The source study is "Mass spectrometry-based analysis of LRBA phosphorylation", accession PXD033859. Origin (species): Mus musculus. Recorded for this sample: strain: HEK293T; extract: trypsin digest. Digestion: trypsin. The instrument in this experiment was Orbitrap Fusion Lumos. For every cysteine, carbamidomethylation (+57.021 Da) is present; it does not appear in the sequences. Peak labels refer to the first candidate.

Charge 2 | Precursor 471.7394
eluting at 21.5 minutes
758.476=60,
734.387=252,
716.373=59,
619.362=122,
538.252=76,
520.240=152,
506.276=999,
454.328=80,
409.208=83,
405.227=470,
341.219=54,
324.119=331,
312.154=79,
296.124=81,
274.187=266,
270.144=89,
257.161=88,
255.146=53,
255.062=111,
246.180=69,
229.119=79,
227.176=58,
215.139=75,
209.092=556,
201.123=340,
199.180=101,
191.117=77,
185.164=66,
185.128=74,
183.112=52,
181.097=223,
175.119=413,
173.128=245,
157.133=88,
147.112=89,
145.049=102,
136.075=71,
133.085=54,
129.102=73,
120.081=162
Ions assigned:
  506.276 y4
  209.092 b2
  405.227 y3
  175.119 y1
  201.123 internal-DL-28
  324.119 b3
  274.187 y2
  734.387 y6
  181.097 a2
  520.240 b5-18
  619.362 y5
  257.161 y2-17
  296.124 a3
  229.119 internal-DL
  538.252 b5
  215.139 internal-LT
  716.373 y6-18
Leading candidate: (pyro)-QPDLTMVR, 99%
Modified residues: cyclisation to pyroglutamate on the N-terminus
Elemental formula: C40H67N11O13S
Observed mass: 941.464 Da
Order not shown by the fragments: Q1-P2